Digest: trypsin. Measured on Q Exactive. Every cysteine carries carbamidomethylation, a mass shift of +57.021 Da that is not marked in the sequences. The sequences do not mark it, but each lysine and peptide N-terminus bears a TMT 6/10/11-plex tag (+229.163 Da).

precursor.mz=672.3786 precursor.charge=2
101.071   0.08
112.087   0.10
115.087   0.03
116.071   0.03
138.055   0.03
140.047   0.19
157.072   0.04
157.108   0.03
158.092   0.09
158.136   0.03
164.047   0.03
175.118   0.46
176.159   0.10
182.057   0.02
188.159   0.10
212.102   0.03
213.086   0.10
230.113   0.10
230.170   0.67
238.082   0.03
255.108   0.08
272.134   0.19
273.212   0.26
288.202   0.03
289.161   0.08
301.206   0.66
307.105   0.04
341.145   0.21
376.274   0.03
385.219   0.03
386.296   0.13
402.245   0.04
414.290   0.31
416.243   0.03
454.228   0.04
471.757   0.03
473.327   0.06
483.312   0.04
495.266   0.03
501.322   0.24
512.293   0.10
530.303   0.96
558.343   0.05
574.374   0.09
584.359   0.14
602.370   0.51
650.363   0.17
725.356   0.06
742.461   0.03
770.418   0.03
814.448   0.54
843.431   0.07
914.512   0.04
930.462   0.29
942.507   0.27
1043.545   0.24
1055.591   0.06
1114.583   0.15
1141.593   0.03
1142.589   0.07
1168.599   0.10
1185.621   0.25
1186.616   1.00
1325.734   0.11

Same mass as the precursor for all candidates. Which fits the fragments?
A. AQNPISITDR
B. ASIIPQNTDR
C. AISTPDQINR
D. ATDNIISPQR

The answer is C, AISTPDQINR.

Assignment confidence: 99%
Peak labels: 101.071 Q immonium, 112.087 R-NH3 immonium, 157.108 y1-H2O, 158.092 y1-NH3, 175.118 y1, 213.086 int PD, 230.170 intact tag, 272.134 y2-NH3, 273.212 a1, 289.161 y2, 301.206 b1, 341.145 int PDQ, 385.219 y3-NH3, 386.296 a2, 402.245 y3, 414.290 b2, 454.228 int PDQI, 473.327 a3, 483.312 b3-H2O, 501.322 b3, 512.293 y4-H2O, 530.303 y4, 574.374 a4, 584.359 b4-H2O, 602.370 b4, 725.356 y6-NH3, 814.448 b6, 843.431 y7, 914.512 a7, 930.462 y8, 942.507 b7, 1043.545 y9, 1055.591 b8